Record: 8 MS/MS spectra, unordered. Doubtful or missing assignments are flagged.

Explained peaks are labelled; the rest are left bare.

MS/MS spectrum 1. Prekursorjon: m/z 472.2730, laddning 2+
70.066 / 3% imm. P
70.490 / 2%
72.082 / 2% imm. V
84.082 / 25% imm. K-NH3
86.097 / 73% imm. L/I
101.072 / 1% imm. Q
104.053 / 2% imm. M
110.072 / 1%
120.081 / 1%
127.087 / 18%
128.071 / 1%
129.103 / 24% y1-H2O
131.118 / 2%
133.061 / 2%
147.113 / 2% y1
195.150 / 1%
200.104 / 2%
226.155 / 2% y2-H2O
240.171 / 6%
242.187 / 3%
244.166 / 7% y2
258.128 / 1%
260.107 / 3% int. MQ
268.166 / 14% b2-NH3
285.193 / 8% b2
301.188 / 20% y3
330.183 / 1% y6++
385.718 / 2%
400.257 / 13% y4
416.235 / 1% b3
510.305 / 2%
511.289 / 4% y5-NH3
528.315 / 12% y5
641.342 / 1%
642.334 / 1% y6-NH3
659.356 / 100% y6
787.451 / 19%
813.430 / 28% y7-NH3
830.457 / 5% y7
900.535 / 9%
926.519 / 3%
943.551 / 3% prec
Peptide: LK(+43.01)MQVGPK
Assignment confidence: probable, 90%
Other possibilities: none in contention
Precursor mass error: -0.7 ppm; Order not shown by the fragments: none

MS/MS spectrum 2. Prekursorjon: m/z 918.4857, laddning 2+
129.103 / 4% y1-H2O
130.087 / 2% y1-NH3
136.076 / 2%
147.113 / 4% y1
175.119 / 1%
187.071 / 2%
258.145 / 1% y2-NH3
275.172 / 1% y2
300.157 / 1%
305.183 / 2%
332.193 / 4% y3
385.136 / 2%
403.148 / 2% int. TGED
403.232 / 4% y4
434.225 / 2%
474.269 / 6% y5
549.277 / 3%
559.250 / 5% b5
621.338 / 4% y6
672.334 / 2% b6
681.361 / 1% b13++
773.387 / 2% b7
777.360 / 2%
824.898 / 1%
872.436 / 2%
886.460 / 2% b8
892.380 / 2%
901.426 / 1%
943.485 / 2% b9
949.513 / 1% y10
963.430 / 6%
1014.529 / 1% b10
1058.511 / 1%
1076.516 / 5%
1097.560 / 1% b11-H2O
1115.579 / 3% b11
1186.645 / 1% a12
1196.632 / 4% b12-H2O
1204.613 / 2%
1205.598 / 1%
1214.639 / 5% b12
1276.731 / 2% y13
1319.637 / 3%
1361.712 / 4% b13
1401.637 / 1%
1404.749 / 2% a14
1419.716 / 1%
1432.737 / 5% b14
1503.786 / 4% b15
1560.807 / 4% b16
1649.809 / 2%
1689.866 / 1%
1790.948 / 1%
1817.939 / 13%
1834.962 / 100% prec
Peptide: RTGEDITLGATVFAAGQK at M+1
Assignment confidence: secure, 99%
Other possibilities: none in contention
Order not shown by the fragments: R1-D5

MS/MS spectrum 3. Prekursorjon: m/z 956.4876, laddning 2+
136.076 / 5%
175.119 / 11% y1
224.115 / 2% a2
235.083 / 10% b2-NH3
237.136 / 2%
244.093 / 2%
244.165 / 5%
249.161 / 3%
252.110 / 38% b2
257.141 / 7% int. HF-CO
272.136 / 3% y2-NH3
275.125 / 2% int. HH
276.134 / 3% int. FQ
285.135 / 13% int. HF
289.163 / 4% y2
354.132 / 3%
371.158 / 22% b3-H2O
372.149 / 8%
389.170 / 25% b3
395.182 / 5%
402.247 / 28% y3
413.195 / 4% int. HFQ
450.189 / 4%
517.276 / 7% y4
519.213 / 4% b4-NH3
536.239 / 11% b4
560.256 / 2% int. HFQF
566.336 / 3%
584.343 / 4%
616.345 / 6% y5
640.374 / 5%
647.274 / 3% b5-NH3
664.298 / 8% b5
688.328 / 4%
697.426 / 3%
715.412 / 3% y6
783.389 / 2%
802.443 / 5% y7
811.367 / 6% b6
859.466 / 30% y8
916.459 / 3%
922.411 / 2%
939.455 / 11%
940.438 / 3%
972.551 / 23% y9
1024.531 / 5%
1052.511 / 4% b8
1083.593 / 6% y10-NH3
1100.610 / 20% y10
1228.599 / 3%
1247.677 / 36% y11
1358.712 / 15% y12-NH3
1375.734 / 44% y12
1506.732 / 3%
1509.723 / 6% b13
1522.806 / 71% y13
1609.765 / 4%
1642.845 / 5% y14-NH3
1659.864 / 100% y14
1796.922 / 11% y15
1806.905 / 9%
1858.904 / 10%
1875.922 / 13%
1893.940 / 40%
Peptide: NHHFQFQLGSVVDINR at M+1
Assignment confidence: secure, 99%
Other possibilities: none in contention
Order not shown by the fragments: none

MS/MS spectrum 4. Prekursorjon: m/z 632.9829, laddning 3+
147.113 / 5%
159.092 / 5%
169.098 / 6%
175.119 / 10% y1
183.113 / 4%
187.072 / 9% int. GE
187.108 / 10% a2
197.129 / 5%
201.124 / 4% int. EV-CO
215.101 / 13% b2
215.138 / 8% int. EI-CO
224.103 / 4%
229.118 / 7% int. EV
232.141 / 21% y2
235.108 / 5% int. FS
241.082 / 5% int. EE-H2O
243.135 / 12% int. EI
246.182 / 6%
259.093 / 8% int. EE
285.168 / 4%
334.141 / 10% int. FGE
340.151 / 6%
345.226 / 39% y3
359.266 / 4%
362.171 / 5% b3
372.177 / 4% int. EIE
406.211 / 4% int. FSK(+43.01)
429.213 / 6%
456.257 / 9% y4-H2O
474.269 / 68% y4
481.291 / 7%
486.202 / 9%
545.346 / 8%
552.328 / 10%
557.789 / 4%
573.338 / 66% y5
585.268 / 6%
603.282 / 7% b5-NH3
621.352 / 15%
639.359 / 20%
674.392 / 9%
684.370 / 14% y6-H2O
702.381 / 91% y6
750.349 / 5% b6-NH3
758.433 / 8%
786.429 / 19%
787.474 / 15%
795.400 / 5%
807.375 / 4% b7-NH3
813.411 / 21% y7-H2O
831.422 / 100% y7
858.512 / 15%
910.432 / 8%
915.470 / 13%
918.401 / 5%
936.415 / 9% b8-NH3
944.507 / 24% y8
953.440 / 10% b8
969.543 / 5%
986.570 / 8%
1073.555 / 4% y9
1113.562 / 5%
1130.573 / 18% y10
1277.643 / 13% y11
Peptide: VDFSK(+43.01)FGEIEEVELGR
Assignment confidence: probable, 90%
Other possibilities: none in contention
Precursor mass error: +0.2 ppm; Order not shown by the fragments: V1-D2, S4-K5

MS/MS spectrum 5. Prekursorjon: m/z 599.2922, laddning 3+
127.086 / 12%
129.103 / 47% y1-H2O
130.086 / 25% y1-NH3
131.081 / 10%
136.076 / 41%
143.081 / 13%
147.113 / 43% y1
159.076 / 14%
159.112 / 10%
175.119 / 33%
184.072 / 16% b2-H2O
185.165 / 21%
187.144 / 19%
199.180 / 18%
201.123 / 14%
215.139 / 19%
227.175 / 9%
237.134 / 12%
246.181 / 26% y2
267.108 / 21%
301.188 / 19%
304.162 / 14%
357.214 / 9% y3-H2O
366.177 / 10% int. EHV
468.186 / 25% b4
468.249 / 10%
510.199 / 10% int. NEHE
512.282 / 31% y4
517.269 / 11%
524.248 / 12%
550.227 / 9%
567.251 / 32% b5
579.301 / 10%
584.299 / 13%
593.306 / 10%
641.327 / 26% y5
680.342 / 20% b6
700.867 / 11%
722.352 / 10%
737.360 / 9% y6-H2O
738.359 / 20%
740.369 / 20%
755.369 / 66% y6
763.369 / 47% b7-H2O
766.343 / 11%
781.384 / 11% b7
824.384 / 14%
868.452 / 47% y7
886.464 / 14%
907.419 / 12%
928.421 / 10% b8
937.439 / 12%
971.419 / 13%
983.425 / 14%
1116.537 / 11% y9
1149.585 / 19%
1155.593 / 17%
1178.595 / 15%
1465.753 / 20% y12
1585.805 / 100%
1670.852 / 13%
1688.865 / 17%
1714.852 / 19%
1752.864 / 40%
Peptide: (+43.01)-SAEHVLTM(+15.99)LNEHEVK
Assignment confidence: probable, 85%
Other possibilities: other [outside chance, 15%]
Precursor mass error: -1.3 ppm; Order not shown by the fragments: S1-E3, H12-E13

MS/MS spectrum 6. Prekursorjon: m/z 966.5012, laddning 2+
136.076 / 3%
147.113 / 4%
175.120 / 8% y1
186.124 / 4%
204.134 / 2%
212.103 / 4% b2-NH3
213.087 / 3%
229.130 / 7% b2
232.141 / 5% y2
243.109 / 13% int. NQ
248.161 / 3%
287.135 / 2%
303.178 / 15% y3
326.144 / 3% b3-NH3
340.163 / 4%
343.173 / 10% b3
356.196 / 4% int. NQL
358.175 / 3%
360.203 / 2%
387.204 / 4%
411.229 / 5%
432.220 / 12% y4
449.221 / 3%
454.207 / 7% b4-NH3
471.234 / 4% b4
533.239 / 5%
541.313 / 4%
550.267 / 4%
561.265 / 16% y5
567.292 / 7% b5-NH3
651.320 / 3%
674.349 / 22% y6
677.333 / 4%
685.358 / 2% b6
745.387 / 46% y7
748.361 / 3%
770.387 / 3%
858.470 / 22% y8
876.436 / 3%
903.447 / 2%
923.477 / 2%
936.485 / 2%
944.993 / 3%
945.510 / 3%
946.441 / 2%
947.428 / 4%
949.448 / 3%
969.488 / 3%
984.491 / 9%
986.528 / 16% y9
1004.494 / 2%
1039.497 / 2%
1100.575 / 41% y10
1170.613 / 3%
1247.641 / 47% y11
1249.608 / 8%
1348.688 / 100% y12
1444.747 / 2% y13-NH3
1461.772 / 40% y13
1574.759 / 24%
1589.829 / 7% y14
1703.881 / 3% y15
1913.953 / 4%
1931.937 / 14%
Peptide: GK(+43.01)NQLTFNQIALEEAGR
Assignment confidence: probable, 85%
Other possibilities: (+43.01)-GKNQLTFNQIALEEAGR [outside chance, 5%]
The fragments leave the site open.
Precursor mass error: +0.9 ppm; Order not shown by the fragments: G1-K2

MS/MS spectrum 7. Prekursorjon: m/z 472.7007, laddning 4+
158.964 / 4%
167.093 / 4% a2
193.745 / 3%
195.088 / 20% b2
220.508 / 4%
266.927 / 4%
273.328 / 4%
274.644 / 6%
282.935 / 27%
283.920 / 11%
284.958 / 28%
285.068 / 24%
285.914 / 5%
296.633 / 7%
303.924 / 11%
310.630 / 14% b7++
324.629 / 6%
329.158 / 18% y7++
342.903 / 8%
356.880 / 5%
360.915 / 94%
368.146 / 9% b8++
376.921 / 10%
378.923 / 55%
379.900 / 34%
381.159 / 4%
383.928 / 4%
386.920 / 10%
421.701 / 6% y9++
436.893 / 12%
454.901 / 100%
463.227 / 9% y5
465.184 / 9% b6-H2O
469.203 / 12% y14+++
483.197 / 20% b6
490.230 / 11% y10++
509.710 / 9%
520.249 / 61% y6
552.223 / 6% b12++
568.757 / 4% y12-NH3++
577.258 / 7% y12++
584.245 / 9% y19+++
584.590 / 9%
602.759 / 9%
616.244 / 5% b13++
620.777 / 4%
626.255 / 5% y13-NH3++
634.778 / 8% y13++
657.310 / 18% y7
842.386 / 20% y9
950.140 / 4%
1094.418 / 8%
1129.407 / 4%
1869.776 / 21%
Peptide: HGSGSGHS(+27.99)SSHGQHGSGSGR
Assignment confidence: favoured, 75%
Other possibilities: other [outside chance, 25%]

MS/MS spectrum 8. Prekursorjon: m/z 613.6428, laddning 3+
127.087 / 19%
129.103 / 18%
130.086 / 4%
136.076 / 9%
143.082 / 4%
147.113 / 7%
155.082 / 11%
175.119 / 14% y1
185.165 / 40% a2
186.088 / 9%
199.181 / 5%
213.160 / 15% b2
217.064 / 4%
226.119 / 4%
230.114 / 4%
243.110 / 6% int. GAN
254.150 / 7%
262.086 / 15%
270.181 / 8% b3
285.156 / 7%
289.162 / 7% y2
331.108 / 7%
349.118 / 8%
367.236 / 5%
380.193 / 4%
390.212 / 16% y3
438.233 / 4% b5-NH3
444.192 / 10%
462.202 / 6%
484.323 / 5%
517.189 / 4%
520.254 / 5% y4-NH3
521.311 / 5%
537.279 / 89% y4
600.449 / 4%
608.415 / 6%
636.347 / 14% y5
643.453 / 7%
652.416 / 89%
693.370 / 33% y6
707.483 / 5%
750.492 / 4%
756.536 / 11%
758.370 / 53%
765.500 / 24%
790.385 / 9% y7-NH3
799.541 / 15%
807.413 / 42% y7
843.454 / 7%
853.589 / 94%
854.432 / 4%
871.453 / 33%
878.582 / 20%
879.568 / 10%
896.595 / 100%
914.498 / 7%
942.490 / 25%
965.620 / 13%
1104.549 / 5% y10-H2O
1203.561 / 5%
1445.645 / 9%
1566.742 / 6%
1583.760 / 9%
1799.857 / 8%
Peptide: VLGANFDGSK(+43.01)NGVFTNR
Assignment confidence: probable, 90%
Other possibilities: none in contention
Precursor mass error: -0.3 ppm; Order not shown by the fragments: V1-L2, A4-K10

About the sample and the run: The sample under study is from Enterobacter cloacae. Protease used: trypsin. The peptides were measured on Q Exactive Plus. Fragment m/z values are singly charged equivalents where a charge could be assigned, and as recorded otherwise.